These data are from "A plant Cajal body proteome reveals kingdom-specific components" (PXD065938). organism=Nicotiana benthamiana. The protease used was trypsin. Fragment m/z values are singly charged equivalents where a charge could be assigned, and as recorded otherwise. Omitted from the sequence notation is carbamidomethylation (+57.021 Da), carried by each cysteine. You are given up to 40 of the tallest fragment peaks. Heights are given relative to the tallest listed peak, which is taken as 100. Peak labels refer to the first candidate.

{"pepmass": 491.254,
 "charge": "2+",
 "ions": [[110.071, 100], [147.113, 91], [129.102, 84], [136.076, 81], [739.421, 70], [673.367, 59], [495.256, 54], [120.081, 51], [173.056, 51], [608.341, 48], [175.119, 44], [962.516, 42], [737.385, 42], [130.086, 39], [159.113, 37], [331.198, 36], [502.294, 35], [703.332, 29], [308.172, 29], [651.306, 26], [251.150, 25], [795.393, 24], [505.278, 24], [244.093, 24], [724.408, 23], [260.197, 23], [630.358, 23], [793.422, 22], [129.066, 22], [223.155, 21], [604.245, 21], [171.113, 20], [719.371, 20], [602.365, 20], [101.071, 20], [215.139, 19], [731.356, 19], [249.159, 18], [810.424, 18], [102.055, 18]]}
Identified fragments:
| m/z | ion |
|---|---|
| 110.071 | imm H |
| 147.113 | y1 |
| 129.102 | y1-H2O |
| 130.086 | y1-NH3 |
| 331.198 | y3 |
| 308.172 | b3 |
| 651.306 | b6 |
| 251.150 | b2 |
| 223.155 | a2 |
| 731.356 | y7 |
Putative peptide: HLGLDDPSK - 98%
Theoretical neutral mass: 980.4927 Da; Share of listed intensity explained: 32%; Cleavages seen: 4 of 8; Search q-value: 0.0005; Residues whose order the peaks leave open: H1-L2, L4-D6, P7-S8